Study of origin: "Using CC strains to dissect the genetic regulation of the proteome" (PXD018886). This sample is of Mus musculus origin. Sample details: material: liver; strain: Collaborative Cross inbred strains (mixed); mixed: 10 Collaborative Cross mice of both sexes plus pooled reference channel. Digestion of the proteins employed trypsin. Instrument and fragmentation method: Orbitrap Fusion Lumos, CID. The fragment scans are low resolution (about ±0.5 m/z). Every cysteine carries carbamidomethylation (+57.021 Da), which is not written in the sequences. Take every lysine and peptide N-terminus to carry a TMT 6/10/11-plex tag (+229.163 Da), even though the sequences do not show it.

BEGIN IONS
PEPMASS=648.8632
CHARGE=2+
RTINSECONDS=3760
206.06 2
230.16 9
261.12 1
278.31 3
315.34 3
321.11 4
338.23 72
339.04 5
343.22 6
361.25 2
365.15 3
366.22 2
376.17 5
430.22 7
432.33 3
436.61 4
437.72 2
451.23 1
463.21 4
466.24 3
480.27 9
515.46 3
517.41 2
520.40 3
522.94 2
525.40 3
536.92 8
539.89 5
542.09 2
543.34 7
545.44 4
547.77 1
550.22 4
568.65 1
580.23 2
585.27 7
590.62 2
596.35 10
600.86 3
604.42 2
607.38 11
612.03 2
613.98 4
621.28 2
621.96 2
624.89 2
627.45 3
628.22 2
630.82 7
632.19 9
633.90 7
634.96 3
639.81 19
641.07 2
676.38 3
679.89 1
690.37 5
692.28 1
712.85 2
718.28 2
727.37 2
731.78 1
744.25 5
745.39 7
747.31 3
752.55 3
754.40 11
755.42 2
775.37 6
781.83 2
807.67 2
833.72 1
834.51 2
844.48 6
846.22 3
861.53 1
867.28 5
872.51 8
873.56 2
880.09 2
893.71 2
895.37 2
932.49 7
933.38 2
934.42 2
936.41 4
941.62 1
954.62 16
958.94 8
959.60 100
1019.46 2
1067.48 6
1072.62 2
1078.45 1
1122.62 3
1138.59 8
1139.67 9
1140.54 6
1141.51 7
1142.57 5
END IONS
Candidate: MALSIVDYR (prob. 0.99)
Precursor mass error: +0.6 ppm
Intensity explained: 41%
Backbone bonds with an ion: 8 of 8
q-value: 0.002
From protein: Endonuclease/exonuclease/phosphatase family domain-containing protein 1 (Eepd1, Q3TGW2)
Residues: 157-165
Protein's organism: Mus musculus
Observed mass: 1295.712 Da
Assigned peaks:
- 338.23: y2
- 936.41: y8
- 361.25: b1
- 432.33: b2
- 545.44: b3
- 632.19: b4
- 745.39: b5
- 844.48: b6
- 959.60: b7
- 1122.62: b8
- 321.11: y2-NH3
- 727.37: b5-H2O
- 639.81: parent-H2O++